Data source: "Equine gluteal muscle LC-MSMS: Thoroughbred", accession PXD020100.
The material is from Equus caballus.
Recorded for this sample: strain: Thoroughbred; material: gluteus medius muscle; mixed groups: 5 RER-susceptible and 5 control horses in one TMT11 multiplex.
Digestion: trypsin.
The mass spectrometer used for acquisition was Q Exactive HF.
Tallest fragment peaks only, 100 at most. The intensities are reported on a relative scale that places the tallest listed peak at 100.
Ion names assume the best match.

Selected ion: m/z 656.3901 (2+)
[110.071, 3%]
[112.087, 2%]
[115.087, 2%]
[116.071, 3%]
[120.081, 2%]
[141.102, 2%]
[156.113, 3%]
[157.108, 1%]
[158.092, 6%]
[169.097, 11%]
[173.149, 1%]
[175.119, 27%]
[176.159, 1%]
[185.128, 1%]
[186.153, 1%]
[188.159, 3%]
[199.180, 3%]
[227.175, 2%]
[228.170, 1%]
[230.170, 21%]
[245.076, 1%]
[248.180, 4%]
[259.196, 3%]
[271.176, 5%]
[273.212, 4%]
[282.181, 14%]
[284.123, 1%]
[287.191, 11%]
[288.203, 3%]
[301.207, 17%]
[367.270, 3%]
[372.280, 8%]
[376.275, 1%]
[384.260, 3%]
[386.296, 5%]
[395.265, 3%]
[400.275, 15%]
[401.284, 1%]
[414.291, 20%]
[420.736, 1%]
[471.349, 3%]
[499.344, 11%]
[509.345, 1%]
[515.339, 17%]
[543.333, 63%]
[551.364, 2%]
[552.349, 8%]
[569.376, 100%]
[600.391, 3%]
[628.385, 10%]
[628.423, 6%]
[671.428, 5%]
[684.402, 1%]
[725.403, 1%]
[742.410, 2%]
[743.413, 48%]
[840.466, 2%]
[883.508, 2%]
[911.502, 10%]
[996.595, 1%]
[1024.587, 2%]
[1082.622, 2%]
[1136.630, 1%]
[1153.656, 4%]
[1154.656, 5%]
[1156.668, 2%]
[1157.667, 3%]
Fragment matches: {"112.087": "immonium R-17", "141.102": "internal PA-28", "157.108": "y1-18", "158.092": "y1-17", "169.097": "internal PA", "175.119": "y1", "185.128": "internal AL", "199.180": "internal LL-28", "227.175": "internal LL", "230.170": "tag ion", "245.076": "internal ED", "259.196": "a1", "271.176": "y2-17", "282.181": "internal PAL", "284.123": "internal DPA", "287.191": "b1", "288.203": "y2", "372.280": "a2", "384.260": "y3-17", "395.265": "internal PALL", "400.275": "b2", "401.284": "y3", "471.349": "a3", "499.344": "b3", "552.349": "y5-17", "569.376": "y5", "600.391": "a4", "628.385": "b4", "684.402": "y6", "725.403": "b5-18", "743.413": "b5", "840.466": "b6", "883.508": "a7", "911.502": "b7", "996.595": "a8", "1024.587": "b8"}
Best hit: [TMT6plex]-GLVEDPALLR - 0.99
PTMs: a TMT 6/10/11-plex tag on the N-terminus
Chemical formula: C56[13C]4H103N14[15N]O17
Theoretical neutral mass: 1310.7761 Da
Matched intensity: 65%
Backbone bonds with an ion: 9 of 9
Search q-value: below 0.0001
From protein: NADH dehydrogenase [ubiquinone] 1 beta subcomplex subunit 4 (NDUFB4, A0A5F5Q3R4)
Residues: 58-67
Organism: Equus caballus
Residues whose order the peaks leave open: none